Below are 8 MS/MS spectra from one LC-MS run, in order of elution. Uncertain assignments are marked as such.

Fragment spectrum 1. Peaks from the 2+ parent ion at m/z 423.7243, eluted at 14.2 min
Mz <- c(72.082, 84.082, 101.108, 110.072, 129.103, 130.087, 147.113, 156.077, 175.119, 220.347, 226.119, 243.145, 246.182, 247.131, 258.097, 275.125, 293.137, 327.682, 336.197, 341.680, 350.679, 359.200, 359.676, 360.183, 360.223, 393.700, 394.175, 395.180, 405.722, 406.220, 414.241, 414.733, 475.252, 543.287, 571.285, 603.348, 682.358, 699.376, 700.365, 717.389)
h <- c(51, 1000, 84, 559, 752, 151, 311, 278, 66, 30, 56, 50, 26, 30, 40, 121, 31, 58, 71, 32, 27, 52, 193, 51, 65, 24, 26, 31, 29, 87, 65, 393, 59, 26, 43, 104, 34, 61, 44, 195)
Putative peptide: QEEVGGVK as its M+1 isotope
Confidence: tentative, 40%
Close rivals: ERSLGER (doubtful, 25%)
Fragment matches for the first candidate:
* 72.08 = imm(V)
* 84.08 = imm(K-NH3)
* 101.11 = imm(K)
* 129.10 = y1-H2O
* 130.09 = y1-NH3
* 147.11 = y1
* 246.18 = y2
* 350.68 = y7-NH3++
* 360.22 = y4
* 699.38 = y7-H2O
* 700.37 = y7-NH3
* 717.39 = y7

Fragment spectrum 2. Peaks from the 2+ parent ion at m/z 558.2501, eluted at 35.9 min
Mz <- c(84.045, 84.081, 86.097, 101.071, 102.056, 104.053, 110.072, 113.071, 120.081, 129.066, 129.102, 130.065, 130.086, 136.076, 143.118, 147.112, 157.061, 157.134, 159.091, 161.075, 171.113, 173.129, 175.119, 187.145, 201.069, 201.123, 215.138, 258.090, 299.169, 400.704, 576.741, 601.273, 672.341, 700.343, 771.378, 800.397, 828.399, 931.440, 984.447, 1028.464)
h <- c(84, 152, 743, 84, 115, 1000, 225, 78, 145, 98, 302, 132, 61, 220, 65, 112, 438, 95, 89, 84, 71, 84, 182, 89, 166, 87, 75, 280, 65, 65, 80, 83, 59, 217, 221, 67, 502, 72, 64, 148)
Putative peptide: unassigned

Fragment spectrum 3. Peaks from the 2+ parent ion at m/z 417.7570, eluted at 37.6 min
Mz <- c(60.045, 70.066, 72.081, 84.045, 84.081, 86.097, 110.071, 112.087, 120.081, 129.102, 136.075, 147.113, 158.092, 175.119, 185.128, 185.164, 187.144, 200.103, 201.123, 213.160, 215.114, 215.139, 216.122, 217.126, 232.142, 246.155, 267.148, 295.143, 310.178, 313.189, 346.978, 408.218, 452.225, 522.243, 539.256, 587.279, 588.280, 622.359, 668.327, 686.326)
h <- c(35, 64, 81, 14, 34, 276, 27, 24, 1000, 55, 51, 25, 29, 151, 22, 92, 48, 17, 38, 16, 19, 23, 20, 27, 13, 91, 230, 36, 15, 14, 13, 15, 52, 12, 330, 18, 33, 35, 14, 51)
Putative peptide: LVAQLYK
Confidence: doubtful, 25%
Fragment matches:
* 72.08 = imm(V)
* 84.05 = imm(Q-NH3)
* 84.08 = imm(K-NH3)
* 86.10 = imm(L/I)
* 129.10 = y1-H2O
* 136.08 = imm(Y)
* 147.11 = y1
* 185.16 = a2
* 213.16 = b2
* 310.18 = y2
* 622.36 = y5

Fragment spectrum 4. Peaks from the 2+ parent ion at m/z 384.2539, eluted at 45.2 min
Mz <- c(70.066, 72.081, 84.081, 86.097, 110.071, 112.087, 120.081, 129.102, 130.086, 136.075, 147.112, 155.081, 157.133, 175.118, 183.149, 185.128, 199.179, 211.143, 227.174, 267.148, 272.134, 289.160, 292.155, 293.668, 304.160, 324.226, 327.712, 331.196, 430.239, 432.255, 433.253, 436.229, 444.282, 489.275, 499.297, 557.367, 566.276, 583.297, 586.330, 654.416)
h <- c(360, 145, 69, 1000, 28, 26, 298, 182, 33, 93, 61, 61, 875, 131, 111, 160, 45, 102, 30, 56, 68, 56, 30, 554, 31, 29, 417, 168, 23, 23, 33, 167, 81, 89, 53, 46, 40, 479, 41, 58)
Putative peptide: LPILPSK
Confidence: fairly confident, 85%
Modifications: none
Monoisotopic mass: 766.4953 Da
Fragment matches:
* 70.07 = imm(P)
* 84.08 = imm(K-NH3)
* 86.10 = imm(L/I)
* 129.10 = y1-H2O
* 130.09 = y1-NH3
* 147.11 = y1
* 183.15 = a2
* 211.14 = b2
* 324.23 = b3
* 327.71 = y6++
* 331.20 = y3
* 444.28 = y4
* 557.37 = y5
* 654.42 = y6

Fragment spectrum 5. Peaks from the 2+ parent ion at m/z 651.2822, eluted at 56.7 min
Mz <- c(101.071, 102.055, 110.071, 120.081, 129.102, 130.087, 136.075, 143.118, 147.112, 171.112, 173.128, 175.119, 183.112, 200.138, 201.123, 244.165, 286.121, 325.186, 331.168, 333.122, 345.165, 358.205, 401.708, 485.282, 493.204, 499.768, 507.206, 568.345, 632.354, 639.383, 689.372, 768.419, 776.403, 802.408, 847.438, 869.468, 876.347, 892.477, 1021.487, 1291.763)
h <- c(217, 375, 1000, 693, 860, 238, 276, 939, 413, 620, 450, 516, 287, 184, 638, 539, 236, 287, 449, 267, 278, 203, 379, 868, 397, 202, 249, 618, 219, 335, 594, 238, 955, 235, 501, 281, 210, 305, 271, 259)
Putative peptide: not identified

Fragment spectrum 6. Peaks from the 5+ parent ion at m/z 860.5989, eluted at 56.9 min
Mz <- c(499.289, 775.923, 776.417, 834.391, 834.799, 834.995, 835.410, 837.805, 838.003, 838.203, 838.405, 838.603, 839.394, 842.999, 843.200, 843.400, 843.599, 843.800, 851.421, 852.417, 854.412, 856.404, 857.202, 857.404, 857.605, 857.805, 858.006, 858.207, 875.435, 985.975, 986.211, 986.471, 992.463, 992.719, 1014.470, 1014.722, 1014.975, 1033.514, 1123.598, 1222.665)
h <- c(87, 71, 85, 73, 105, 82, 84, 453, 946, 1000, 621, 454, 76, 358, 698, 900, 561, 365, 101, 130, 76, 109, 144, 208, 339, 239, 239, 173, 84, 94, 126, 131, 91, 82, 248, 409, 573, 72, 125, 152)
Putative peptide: no peptide assigned

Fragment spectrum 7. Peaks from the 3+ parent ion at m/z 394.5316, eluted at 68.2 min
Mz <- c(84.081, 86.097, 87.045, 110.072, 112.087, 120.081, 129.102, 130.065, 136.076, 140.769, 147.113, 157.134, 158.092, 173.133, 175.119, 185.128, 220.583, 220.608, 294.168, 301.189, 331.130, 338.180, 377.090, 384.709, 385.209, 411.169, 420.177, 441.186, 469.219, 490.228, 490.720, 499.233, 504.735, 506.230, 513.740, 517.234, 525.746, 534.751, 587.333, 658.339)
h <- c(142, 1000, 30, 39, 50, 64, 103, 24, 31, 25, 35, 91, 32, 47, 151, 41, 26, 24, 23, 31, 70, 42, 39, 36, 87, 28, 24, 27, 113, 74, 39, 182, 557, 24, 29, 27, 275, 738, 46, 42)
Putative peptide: unidentified

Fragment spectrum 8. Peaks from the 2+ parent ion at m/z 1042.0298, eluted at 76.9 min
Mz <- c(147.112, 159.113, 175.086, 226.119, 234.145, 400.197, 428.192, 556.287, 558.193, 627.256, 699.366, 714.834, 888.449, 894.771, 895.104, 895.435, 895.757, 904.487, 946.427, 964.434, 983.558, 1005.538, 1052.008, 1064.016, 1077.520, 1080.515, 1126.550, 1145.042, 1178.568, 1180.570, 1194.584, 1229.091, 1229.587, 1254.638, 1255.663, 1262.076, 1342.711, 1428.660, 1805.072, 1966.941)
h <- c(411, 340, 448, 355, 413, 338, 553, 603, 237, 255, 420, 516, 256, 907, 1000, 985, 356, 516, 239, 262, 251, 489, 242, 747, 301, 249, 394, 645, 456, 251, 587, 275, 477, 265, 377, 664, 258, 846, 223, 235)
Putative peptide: unidentified

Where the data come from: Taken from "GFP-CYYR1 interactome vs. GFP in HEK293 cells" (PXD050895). Derived from Homo sapiens. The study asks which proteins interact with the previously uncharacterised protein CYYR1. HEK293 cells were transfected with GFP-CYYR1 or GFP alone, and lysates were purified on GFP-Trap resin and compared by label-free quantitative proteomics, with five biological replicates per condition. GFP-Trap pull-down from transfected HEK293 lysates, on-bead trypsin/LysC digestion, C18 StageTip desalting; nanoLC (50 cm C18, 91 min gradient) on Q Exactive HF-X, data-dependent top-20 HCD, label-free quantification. Recorded for this sample: strain: HEK293; material: cell lysate; extract: GFP-Trap affinity pull-down. Digestion: trypsin. Measured on Q Exactive HF-X (HCD).